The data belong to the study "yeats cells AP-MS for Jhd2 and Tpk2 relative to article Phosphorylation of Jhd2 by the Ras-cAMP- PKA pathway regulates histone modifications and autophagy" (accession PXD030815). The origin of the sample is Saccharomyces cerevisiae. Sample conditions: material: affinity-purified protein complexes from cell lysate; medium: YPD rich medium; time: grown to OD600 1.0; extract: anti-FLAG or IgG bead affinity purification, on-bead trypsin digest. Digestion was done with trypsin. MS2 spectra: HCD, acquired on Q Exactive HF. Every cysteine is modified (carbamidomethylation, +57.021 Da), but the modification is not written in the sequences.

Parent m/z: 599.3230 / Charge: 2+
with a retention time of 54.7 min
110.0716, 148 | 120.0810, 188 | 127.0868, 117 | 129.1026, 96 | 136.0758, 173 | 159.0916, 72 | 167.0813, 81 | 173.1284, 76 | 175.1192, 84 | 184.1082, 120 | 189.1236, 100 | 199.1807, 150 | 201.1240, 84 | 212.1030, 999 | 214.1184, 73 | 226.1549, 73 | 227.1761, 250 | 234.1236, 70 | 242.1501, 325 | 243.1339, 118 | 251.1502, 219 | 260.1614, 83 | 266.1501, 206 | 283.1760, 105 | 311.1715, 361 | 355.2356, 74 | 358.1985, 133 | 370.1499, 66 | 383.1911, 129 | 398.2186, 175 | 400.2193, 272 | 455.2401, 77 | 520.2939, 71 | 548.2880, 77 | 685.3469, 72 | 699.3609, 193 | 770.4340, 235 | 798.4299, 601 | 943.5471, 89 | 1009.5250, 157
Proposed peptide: LHFGPFVPNVA
Certainty: 99%
PTMs: none
Theoretical neutral mass: 1196.6342 Da
Explained intensity: 42%
Backbone bonds with an ion: 6 of 10
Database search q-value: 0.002
Species: Saccharomyces cerevisiae
Observed mass: 1196.631 Da
Termini: one end was not made by the enzyme
Order taken from the database: L1-H2, P5-F6, P8-N9, V10-A11
Matched peaks:
110.0716, 148 <imm(H)> | 120.0810, 188 <imm(F)> | 127.0868, 117 <unknown> | 129.1026, 96 <unknown> | 136.0758, 173 <unknown> | 159.0916, 72 <unknown> | 167.0813, 81 <unknown> | 173.1284, 76 <unknown> | 175.1192, 84 <unknown> | 184.1082, 120 <unknown> | 189.1236, 100 <y2> | 199.1807, 150 <unknown> | 201.1240, 84 <unknown> | 212.1030, 999 <unknown> | 214.1184, 73 <unknown> | 226.1549, 73 <unknown> | 227.1761, 250 <unknown> | 234.1236, 70 <unknown> | 242.1501, 325 <unknown> | 243.1339, 118 <unknown> | 251.1502, 219 <b2> | 260.1614, 83 <unknown> | 266.1501, 206 <unknown> | 283.1760, 105 <unknown> | 311.1715, 361 <internal VPN> | 355.2356, 74 <unknown> | 358.1985, 133 <unknown> | 370.1499, 66 <unknown> | 383.1911, 129 <y4-17> | 398.2186, 175 <b3> | 400.2193, 272 <y4> | 455.2401, 77 <b4> | 520.2939, 71 <unknown> | 548.2880, 77 <unknown> | 685.3469, 72 <unknown> | 699.3609, 193 <b6> | 770.4340, 235 <a7> | 798.4299, 601 <b7> | 943.5471, 89 <unknown> | 1009.5250, 157 <b9>